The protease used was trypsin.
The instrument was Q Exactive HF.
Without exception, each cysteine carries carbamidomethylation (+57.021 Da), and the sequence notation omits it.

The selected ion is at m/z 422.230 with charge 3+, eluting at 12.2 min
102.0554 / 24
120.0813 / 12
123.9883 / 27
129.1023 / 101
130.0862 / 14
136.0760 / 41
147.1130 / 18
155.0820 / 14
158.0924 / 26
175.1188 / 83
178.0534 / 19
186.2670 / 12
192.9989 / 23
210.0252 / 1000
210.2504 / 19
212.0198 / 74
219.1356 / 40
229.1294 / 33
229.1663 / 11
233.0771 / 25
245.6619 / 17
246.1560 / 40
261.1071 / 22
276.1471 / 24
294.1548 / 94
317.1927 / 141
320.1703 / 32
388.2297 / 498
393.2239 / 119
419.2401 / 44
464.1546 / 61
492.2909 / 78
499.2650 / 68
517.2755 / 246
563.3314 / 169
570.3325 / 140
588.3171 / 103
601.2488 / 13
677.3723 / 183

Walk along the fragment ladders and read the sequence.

The precursor is at m/z 422.230, its charge is 3+, and its neutral mass is 1263.668 Da.

For the y series, read from the C-terminus and start from water plus a proton (19.018):
y1 175.1188: +156.1010 = R
y2 246.1560: +71.0372 = A
y3 317.1927: +71.0367 = A
y4 388.2297: +71.0370 = A
y5 517.2755: +129.0458 = E
MH+ exceeds the last y ion by 747.40, corresponding to a gap, not read here

Reading from the N-terminal end, the b series starts at a proton (1.007):
b ion 294.1548: +293.1475 = a gap that could be H + R
b ion 393.2239: +99.0691 = V
b ion 492.2909: +99.0670 = V
b ion 563.3314: +71.0405 = A
b ion 677.3723: +114.0409 = N

b 677.3723 plus y 517.2755 differs from the neutral mass plus two protons by 71.03 = A

Combined: [gap 293.1475]VVANAEAAAR. These steps give only the mass of each gap.

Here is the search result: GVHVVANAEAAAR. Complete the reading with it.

293.1475 = GVH (calculated 293.149)
The peptide's calculated mass is 1263.668 Da.

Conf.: very high, 99%
Fragment matches:
102.0554: Imm-E
129.1023: a2
158.0924: y1-NH3
175.1188: y1
229.1294: y2-NH3
246.1560: y2
276.1471: b3-H2O
294.1548: b3
317.1927: y3
388.2297: y4
393.2239: b4
492.2909: b5
499.2650: y5-H2O
517.2755: y5
563.3314: b6
677.3723: b7